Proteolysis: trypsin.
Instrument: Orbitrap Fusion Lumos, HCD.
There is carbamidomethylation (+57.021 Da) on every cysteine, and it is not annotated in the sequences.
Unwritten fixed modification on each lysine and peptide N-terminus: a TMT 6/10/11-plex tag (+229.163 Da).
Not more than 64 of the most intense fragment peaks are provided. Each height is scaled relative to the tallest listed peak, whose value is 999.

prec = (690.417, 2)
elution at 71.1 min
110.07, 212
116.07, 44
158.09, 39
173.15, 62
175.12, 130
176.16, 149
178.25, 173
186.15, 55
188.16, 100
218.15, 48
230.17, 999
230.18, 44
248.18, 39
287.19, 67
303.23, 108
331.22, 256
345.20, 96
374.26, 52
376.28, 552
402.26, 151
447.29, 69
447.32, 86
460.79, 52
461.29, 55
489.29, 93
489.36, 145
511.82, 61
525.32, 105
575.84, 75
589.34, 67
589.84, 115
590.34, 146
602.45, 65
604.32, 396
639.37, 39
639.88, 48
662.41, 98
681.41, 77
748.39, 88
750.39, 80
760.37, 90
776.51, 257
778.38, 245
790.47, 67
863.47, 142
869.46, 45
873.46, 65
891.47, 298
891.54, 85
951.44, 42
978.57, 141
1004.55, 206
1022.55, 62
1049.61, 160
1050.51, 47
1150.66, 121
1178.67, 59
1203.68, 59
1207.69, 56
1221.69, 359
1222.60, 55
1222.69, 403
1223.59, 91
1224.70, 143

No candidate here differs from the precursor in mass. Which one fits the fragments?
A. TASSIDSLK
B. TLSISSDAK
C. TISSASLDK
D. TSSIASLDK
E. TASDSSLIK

The answer is E. Match counts for b and y ions: 10 for A, 5 for B, 4 for C, 4 for D and 14 for E.

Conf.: near certain
Assignments:
230.17: tag ion
303.23: a1+
331.22: b1+
374.26: a2+
376.28: y1+
402.26: b2+
461.29: a3+
489.29: b3+
489.36: y2+
602.45: y3+
604.32: b4+
681.41: p-H2O++
750.39: a6+
760.37: b6-H2O+
776.51: y5+
778.38: b6+
863.47: a7+
873.46: b7-H2O+
891.47: b7+
891.54: y6+
978.57: y7+
1004.55: b8+
1049.61: y8+